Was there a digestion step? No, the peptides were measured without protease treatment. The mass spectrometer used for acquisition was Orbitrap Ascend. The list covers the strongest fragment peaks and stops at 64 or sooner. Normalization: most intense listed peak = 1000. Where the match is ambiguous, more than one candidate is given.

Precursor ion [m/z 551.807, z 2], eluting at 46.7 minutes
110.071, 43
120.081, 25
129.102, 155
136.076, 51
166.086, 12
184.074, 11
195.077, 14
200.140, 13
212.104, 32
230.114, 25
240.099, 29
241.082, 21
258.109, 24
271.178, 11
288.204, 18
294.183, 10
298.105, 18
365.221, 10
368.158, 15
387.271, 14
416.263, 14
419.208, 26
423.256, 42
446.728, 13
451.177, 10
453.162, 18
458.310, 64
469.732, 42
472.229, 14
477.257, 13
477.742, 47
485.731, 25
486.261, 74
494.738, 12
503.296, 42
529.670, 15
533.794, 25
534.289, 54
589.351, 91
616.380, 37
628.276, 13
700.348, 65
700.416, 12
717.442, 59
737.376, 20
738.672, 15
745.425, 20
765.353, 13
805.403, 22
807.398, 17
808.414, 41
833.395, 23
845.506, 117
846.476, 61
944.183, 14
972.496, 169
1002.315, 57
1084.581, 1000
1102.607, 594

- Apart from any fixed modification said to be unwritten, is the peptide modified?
  No, none.

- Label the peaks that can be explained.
  288.204: y(2); 387.271: y(3); 458.310: y(4); 589.351: y(5); 717.442: y(6); 845.506: y(8); 423.256: y(8)(2+); 258.109: b(2); 486.261: b(9)(2+); 271.178: y(2)-NH3; 700.416: y(6)-NH3; 240.099: b(2)-H2O; 241.082: b(2)-NH3; 298.105: b(3)-NH3; 368.158: b(4)-H2O; 628.276: b(6)-NH3; 477.257: b(9)-H2O(2+); 477.742: b(9)-NH3(2+); 230.114: a(2); 1102.607: p

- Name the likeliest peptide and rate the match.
  QEGAKMAVRL
Confidence in the match: 0.99
Probable second peptide in the scan: QETELSQRI, 2+, precursor 552.29. Ions: 416.263: y(3); 503.296: y(4); 616.380: y(5); 745.425: y(6); 846.476: y(7)